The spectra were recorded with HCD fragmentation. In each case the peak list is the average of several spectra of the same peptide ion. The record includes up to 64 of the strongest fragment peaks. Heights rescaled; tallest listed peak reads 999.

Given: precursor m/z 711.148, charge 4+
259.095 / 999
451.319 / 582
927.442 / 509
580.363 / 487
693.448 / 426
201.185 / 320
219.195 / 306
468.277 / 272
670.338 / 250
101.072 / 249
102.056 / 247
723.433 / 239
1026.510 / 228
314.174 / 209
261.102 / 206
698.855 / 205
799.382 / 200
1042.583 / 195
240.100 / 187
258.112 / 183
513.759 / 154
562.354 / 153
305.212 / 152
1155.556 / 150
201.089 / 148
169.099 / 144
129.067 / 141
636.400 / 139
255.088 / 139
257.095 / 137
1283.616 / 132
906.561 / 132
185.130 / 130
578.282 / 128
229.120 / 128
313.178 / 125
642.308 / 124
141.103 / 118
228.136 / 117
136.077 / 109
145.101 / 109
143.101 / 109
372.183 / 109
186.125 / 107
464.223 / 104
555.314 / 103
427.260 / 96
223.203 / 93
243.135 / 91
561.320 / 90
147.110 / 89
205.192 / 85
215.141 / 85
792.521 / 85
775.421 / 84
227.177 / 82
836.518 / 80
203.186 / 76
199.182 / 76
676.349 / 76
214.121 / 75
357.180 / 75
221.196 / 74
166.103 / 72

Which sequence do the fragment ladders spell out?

The precursor ion at m/z 711.148 carries charge 4+, so its neutral mass is 2840.563 Da.

From a start of water plus a proton (19.018), the y ions read from the C-terminal end:
y1 451.319: +432.301 = K(+304.21)
y2 580.363: +129.044 = E
y3 693.448: +113.085 = L/I
y4 792.521: +99.073 = V
y5 906.561: +114.040 = N
From the last y ion to the intact peptide (MH+): 1935.01 = unidentified residues

b-ion series, N-terminus onward, starting at 1.007 (a proton):
b1 468.277: +467.270 = Y with the terminal +304.21
b2 555.314: +87.037 = S
b3 670.338: +115.024 = D
b4 799.382: +129.044 = E
b5 927.442: +128.060 = Q
b6 1026.510: +99.068 = V
b7 1155.556: +129.046 = E
b8 1283.616: +128.060 = Q

b 1283.616 plus y 906.561 differs from the neutral mass plus two protons by 652.40 = unidentified residues

That gives [iTRAQ8plex]-YSDEQVEQ<652.40>NVLEK[iTRAQ8plex]; these steps do not settle the rest. I and L are not distinguished.

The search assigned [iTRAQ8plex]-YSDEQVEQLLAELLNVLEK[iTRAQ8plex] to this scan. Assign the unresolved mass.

LLAELL weighs 652.416, for the gap of 652.40.
Whole peptide: calculated 2840.563 Da, measured 2840.563.

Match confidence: firm
Labelled peaks: 451.319 is y1, 927.442 is b5, 580.363 is y2, 693.448 is y3, 468.277 is b1, 670.338 is b3, 101.072 is imm. Q, 102.056 is imm. E, 1026.510 is b6, 314.174 is int. LAE, 799.382 is b4, 562.354 is y2-H2O, 305.212 is intact tag, 1155.556 is b7, 1283.616 is b8, 906.561 is y5, 136.077 is imm. Y, 555.314 is b2, 427.260 is int. LLAE, 792.521 is y4, 357.180 is int. EQV